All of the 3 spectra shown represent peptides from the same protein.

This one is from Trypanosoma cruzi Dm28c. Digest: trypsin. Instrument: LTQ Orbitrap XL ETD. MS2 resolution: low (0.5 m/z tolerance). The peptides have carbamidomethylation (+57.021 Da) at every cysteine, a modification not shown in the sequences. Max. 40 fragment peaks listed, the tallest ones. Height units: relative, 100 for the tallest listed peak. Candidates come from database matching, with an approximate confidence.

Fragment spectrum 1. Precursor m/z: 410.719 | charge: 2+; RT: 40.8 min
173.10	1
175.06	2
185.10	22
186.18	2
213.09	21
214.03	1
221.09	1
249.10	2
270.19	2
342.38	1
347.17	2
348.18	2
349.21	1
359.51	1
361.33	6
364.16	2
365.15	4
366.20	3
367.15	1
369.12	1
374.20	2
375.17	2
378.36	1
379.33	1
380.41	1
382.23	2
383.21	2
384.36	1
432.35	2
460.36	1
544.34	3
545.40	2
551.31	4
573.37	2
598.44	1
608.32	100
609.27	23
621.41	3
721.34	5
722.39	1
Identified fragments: 185.10 a2, 213.09 b2, 270.19 b3, 361.33 y6²⁺, 551.31 y4, 608.32 y5, 609.27 y5 13C, 721.34 y6, 722.39 y6 13C
Leading candidate: VLGFNDR
Match confidence: fairly confident, 95%

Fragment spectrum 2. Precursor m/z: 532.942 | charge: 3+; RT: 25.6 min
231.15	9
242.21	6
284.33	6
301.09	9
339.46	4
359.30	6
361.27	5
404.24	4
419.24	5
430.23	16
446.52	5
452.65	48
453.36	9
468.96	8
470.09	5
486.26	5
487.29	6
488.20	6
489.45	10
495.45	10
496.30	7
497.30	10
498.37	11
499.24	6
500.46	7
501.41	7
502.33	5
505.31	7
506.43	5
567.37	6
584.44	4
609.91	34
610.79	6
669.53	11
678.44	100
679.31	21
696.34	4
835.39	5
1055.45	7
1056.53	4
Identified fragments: 242.21 b2, 284.33 y5²⁺, 359.30 y3, 361.27 b3-H2O, 404.24 y7-H2O²⁺, 430.23 y4, 452.65 y11³⁺, 468.96 y8-H2O²⁺ or b12-H2O³⁺, 489.45 y12-H2O³⁺, 495.45 y12³⁺, 567.37 y5, 584.44 b9²⁺, 609.91 y10²⁺, 669.53 y11-H2O²⁺, 678.44 y11²⁺, 696.34 y6, 1055.45 y9, 1056.53 y9 13C
Leading candidate: IKHYTEEEHAIAR
Match confidence: confident, 99%

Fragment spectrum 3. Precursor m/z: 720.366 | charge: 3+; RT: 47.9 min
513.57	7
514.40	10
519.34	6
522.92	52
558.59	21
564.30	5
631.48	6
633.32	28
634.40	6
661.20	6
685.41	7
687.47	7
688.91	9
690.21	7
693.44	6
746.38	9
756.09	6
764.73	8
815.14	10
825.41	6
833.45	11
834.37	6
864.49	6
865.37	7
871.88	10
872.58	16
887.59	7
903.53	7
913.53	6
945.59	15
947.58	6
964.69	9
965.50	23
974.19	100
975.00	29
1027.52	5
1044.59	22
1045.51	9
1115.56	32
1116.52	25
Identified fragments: 519.34 y4, 522.92 y9²⁺ or b9²⁺, 558.59 y10²⁺ or b10²⁺, 633.32 y5, 634.40 y5 13C, 746.38 y6, 815.14 y14²⁺, 833.45 y7, 834.37 y7 13C, 871.88 y15²⁺, 945.59 y16²⁺, 947.58 y8, 974.19 y17²⁺, 1044.59 b9 or y9, 1115.56 y10 or b10
Leading candidate: VLGFNDRLEAPNSINESQR
Match confidence: confident, 99%

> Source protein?
Nodulin-like domain-containing protein (TCDM_08887, V5BFV8).

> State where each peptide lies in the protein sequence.
VLGFNDR (64-70), VLGFNDRLEAPNSINESQR (64-82), IKHYTEEEHAIAR (276-288).

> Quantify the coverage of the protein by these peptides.
32 out of 670 residues (5%).